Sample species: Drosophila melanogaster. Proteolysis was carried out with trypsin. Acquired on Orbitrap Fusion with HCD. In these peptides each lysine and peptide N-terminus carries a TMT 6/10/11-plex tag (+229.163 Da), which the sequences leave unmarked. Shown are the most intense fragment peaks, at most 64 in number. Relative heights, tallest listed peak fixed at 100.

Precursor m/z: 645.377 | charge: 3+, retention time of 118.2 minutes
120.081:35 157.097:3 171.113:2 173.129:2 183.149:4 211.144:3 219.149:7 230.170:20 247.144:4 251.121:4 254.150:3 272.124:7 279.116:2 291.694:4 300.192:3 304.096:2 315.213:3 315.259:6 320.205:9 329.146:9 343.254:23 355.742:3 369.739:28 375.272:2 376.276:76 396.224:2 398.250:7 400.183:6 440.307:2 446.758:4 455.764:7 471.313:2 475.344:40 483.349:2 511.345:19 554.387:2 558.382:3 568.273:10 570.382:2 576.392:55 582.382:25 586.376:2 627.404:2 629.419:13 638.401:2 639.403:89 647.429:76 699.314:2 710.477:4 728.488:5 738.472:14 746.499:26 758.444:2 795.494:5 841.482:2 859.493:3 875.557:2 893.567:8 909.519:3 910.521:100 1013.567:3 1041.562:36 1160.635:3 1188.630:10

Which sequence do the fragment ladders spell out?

With a charge of 3+, the precursor at m/z 645.377 amounts to 1933.109 Da as a neutral molecule.

Start at 19.018 (water plus a proton) and follow the y series from the C-terminus:
y1 376.276: +357.258 = K(+229.16)
y2 475.344: +99.068 = V
y3 576.392: +101.048 = T
y4 647.429: +71.037 = A
y5 746.499: +99.070 = V
y6 893.567: +147.068 = F
Remainder from the last y ion to MH+: 1040.55 = a stretch that the mass alone does not identify

The b ions, taken from the N-terminus, build up from a proton (1.007):
b1 343.254: +342.247 = L/I with the terminal +229.16
b2 440.307: +97.053 = P
b3 511.345: +71.038 = A
b4 582.382: +71.037 = A
b5 639.403: +57.021 = G
b6 738.472: +99.069 = V
b7 795.494: +57.022 = G
b8 910.521: +115.027 = D
b9 1041.562: +131.041 = M
b10 1188.630: +147.068 = F

LPAAGVGDMFVATVK, calculated mass 1933.111 Da, is the peptide that was matched. Telling L from I takes more than these masses.

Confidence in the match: near certain
Ions assigned:
ion	m/z
immonium F	120.081
int(GV)	157.097
int(VA)	171.113
int(FV-CO)	219.149
tag ion	230.170
int(FV)	247.144
int(MF-CO)	251.121
int(VGD)	272.124
int(MF)	279.116
int(GDM)	304.096
y4-H2O(2+)	315.213
a1	315.259
int(GVGD)	329.146
b1	343.254
y1	376.276
int(PAAGV)	396.224
b2	440.307
y2	475.344
a3	483.349
b3	511.345
a4	554.387
y3-H2O	558.382
y3	576.392
b4	582.382
y4-H2O	629.419
b5	639.403
y4	647.429
a6	710.477
y5-H2O	728.488
b6	738.472
y5	746.499
b7	795.494
y6-H2O	875.557
y6	893.567
b8	910.521
a9	1013.567
b9	1041.562
a10	1160.635
b10	1188.630